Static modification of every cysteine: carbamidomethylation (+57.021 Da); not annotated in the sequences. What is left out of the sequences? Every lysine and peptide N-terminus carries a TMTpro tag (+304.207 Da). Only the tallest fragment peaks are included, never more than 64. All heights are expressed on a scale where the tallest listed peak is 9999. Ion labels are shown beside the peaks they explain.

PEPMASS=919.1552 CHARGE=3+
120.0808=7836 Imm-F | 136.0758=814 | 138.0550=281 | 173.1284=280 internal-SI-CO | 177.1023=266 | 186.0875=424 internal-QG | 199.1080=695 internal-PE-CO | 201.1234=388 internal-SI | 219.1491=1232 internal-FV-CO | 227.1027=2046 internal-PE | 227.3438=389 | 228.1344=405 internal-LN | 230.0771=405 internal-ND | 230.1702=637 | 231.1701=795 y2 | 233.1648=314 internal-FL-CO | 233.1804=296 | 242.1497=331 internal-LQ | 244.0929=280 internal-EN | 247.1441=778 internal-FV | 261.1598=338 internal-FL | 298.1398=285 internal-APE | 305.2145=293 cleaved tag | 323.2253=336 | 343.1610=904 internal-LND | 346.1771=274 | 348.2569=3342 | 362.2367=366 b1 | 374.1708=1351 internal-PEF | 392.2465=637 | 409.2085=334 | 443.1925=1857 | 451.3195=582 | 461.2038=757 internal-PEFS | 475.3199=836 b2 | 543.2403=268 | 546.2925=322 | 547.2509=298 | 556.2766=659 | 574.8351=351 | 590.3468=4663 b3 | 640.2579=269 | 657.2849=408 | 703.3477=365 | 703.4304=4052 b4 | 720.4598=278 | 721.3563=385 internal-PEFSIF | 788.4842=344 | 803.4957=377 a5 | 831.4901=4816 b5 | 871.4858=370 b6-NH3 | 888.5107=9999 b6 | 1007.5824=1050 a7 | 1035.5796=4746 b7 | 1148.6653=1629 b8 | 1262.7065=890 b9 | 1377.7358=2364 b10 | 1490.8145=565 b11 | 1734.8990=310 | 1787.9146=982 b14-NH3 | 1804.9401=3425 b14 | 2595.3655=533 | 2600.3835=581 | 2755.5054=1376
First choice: GLDLQGFLNDLENAPEFSIFVL (0.99)
Monoisotopic mass: 2754.4441 Da; Precursor mass error: -0.1 ppm; Explained intensity: 79%; Backbone bonds with an ion: 13 of 21; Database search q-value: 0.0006; Source protein: Aspartate aminotransferase, cytoplasmic (Got1, P13221); Location: 168-189; Protein's organism: Rattus norvegicus; Precursor neutral mass: 2754.444 Da; Peptide ends: one end was not made by the enzyme

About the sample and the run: The sample is from Rattus norvegicus. Sample conditions: material: hippocampus; time: young adult (8 weeks old at start); tmt mix: ethanol gavage and water gavage rats; fraction: 7. Proteins were cut into peptides with trypsin. The instrument used was Q Exactive HF.